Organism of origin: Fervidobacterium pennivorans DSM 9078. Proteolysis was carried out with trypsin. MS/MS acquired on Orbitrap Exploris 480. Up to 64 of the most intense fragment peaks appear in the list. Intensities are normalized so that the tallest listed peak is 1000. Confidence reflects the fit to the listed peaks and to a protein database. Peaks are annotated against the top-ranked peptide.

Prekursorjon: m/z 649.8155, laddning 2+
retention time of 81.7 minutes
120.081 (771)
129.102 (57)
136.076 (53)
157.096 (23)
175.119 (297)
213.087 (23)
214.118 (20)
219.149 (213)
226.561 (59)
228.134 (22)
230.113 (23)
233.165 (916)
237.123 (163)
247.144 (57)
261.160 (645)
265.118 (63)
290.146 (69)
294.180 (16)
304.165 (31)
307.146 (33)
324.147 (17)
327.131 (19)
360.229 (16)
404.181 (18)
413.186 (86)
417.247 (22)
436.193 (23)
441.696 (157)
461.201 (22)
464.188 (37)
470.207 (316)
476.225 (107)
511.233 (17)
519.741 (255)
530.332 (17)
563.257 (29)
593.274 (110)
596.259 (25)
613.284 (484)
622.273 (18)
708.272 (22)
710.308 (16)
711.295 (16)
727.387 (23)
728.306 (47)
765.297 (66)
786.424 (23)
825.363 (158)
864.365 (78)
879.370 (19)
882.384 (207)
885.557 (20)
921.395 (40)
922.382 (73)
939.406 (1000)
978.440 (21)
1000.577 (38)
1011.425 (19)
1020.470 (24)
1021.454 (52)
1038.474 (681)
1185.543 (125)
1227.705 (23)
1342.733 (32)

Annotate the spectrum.
- 175.119: y1 +R
- 290.146: y2 +D
- 476.225: y3 +W
- 613.284: y4 +H
- 728.306: y5 +D
- 825.363: y6 +P
- 413.186: y6^2
- 882.384: y7 +G
- 441.696: y7^2
- 939.406: y8 +G
- 470.207: y8^2
- 1038.474: y9 +V
- 519.741: y9^2
- 1185.543: y10 +F
- 593.274: y10^2
- 261.160: b2 +IF
- 360.229: b3 +V
- 417.247: b4 +G
- 596.259: y4-17
- 404.181: y6-18^2
- 921.395: y8-18
- 922.382: y8-17
- 461.201: y8-18^2
- 1020.470: y9-18
- 1021.454: y9-17
- 511.233: y9-17^2
- 233.165: a2
- 129.102: internal VG-28
- 157.096: internal VG
- 213.087: internal PD
- 214.118: internal VGG
- 219.149: internal FV-28
- 247.144: internal FV
- 304.165: internal FVG
- 324.147: internal HW
- 327.131: internal GGPD
- 120.081: imm F

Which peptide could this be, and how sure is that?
{"IFVGGPDHWDR": "99%"}

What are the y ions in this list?
y1, y2, y3, y4, y5, y6, y7, y8, y9 and y10.

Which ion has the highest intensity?
The peak at m/z 939.406 comes from y8, that is, the last 8 residues (GGPDHWDR), charge 1+.

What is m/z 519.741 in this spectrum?
m/z 519.741 represents y9^2, namely the last 9 residues (VGGPDHWDR), charge 2+.

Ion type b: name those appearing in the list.
b2, b3 and b4.